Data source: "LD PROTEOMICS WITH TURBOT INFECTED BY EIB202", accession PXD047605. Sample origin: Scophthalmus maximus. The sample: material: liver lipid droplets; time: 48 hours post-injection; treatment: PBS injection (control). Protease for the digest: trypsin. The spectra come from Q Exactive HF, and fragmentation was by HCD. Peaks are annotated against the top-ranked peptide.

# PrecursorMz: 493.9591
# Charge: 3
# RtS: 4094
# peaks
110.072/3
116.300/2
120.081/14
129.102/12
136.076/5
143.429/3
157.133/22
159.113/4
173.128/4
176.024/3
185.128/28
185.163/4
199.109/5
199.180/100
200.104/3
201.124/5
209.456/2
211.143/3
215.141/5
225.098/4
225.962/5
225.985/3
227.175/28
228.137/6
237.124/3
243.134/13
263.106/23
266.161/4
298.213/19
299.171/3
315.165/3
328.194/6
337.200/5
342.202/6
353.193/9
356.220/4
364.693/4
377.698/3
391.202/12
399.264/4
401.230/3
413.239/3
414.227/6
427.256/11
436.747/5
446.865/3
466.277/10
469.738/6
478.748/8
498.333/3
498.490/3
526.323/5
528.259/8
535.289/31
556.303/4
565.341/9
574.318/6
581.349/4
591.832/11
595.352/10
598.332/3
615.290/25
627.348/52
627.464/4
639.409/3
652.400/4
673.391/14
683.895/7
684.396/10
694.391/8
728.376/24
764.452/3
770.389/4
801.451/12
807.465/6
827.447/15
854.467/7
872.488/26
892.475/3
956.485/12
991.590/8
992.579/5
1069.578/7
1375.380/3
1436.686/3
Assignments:
H immonium	110.072
internal IA-CO	157.133
internal LS-CO	173.128
internal IA	185.128
y2-CH4SO+	199.109
a2+	199.180
internal LS	201.124
internal LE-CO	215.141
internal SH	225.098
b2+	227.175
internal LE	243.134
y2+	263.106
internal HK	266.161
b3+	298.213
internal LEV	342.202
internal SHK	353.193
internal LLE	356.220
y6++	364.693
y3+	391.202
y7++	414.227
internal ALLE	427.256
internal LSHK	466.277
y8-H2O++	469.738
y8++	478.748
y4+	528.259
y9++	535.289
y10++	591.832
y11-CH4SO++	595.352
y5+	615.290
y11++	627.348
y12++	683.895
y12++ iso1	684.396
y6+	728.376
y7+	827.447
y8+	956.485
y9+	1069.578
What it could be:
1. LIALLEVLSHKPM[Oxidation]: 90%
2. LIALLEVLSHKP[Oxidation]M: 10%
The site of the modification is ambiguous.
Molecular formula: C68H118N16O18S
Calculated monoisotopic mass: 1478.8531 Da
Neutral mass: 1478.855 Da
Stretches of unproven order: P12-M13